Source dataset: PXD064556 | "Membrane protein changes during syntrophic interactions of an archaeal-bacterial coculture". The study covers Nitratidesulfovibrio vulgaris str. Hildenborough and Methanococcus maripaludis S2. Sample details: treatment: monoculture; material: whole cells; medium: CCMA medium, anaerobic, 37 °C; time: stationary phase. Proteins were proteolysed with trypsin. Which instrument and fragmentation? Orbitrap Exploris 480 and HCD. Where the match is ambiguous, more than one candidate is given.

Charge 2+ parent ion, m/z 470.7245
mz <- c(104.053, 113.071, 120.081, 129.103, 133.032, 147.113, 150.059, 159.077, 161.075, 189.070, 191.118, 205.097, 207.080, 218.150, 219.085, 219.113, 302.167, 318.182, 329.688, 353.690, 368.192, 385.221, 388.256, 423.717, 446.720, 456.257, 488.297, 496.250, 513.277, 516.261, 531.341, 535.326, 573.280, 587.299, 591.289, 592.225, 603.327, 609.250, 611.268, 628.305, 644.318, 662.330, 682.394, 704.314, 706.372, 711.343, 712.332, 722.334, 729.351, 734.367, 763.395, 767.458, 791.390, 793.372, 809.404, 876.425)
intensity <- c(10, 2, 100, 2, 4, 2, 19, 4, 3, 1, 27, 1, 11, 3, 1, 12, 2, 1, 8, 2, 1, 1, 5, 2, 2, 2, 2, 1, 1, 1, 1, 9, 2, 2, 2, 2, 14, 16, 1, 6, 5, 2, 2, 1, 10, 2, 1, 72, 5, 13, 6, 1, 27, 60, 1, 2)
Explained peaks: y1 (150.059), y2 (207.080), y5 (609.250), y6 (722.334), y7 (793.372), b2 (219.113), b4 (488.297), b5 (603.327), b5 2+ (302.167), b6 (734.367), b7 (791.390), y2-H2O (189.070), y5-NH3 (592.225), a2 (191.118), a6 (706.372), a7 (763.395), int. IRD (385.221), int. AIRD (456.257), int. IRDM (516.261), Imm-M (104.053), Imm-F (120.081)
Suggested sequence: FAIRDMGM (near certain)
Formula: C40H65N11O11S2
Calculated monoisotopic mass: 939.4306 Da
Precursor error: +4.0 ppm
Bonds covered: 7 of 7
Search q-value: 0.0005
Precursor neutral mass: 939.434 Da
Peptide ends: one end was not made by the enzyme
Stretches of unproven order: none